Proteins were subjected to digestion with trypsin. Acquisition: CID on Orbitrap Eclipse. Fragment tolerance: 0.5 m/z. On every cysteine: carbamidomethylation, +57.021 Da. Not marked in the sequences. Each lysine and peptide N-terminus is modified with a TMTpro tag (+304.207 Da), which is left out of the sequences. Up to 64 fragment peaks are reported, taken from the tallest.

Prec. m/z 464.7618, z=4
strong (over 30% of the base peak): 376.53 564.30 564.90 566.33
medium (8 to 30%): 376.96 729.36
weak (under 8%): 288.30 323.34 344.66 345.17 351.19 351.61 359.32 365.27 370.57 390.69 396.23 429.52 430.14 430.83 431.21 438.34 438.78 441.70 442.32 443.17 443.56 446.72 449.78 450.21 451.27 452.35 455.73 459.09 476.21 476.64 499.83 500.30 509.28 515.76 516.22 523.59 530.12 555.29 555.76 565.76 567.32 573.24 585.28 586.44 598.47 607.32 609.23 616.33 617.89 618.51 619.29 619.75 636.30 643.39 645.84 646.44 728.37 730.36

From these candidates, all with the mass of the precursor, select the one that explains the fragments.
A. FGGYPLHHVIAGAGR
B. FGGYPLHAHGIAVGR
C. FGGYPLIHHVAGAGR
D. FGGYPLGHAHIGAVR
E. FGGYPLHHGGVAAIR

The answer is FGGYPLHHGGVAAIR, option E.

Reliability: confident, 99%
What each peak is: 359.32 -> y3, 376.53 -> y11^3+, 390.69 -> y8^2+, 509.28 -> b2, 515.76 -> y10^2+, 564.30 -> y11^2+, 566.33 -> b3, 567.32 -> b3 iso1, 645.84 -> y12^2+, 729.36 -> b4, 730.36 -> b4 iso1